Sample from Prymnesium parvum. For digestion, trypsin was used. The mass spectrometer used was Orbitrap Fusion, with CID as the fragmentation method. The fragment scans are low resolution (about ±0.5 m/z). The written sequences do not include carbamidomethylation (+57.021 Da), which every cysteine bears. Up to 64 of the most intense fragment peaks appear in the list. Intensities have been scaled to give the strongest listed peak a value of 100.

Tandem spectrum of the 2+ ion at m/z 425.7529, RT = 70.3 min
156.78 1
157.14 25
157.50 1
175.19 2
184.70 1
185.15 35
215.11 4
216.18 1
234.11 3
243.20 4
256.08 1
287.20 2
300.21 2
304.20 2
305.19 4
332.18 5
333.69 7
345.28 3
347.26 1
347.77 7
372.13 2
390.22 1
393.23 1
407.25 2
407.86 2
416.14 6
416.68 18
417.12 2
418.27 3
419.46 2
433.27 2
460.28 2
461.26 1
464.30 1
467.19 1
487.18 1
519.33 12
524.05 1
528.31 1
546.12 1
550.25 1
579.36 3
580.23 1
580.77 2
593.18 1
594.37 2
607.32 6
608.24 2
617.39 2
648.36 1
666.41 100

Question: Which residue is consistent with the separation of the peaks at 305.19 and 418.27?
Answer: The observed gap, 113.08, agrees with the residue mass of leucine or isoleucine (L/I), 113.08.

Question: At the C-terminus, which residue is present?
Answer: K, lysine.

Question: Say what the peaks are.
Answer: 234.11 = y2 +SK, 305.19 = y3 +A, 418.27 = y4 +L, 519.33 = y5 +T, 666.41 = y6 +F, 333.69 = y6^2+, 185.15 = b2 +AL, 332.18 = b3 +F, 617.39 = b6 +TLA, 287.20 = y3-H2O, 157.14 = a2, 416.68 = precursor-H2O^2+

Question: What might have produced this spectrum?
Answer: ALFTLASK
Certainty: 0.99

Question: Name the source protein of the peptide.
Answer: Malonyl-CoA:ACP transacylase (MAT) domain-containing protein (AB1Y20_004610, A0AB34IYK4), residues 258 to 265.

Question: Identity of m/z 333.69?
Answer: The ion at m/z 333.69 is y6^2+, corresponding to the last 6 residues (FTLASK), charge 2+.

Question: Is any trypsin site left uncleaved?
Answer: None.

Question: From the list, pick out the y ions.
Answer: y2, y3, y4, y5 and y6.